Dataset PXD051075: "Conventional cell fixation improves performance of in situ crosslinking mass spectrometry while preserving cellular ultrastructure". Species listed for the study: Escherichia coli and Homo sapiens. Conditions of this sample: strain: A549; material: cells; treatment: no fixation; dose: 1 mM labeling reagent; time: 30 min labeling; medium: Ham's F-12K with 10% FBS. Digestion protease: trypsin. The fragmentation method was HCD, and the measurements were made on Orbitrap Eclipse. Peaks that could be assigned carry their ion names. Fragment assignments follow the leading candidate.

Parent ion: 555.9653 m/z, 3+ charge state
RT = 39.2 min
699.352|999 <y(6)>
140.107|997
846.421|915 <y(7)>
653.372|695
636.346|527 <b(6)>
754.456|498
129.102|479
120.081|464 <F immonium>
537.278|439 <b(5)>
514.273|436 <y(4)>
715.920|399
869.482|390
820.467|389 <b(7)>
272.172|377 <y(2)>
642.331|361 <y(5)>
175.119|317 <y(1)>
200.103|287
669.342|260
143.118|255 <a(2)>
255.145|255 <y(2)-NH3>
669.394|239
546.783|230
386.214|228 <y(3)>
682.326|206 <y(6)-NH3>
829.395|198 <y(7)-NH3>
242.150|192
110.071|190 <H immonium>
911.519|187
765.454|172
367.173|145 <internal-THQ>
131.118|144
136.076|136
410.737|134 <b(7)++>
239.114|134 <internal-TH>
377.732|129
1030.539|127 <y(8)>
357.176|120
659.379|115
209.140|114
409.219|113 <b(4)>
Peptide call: AVTHQVK[Propionyl]FGQQNPR - 90%
Modifications: propionylation on K7
Elemental formula: C73H116N24O21
Monoisotopic mass: 1664.8747 Da
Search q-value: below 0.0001
Observed mass: 1664.874 Da
Stretches of unproven order: A1-H4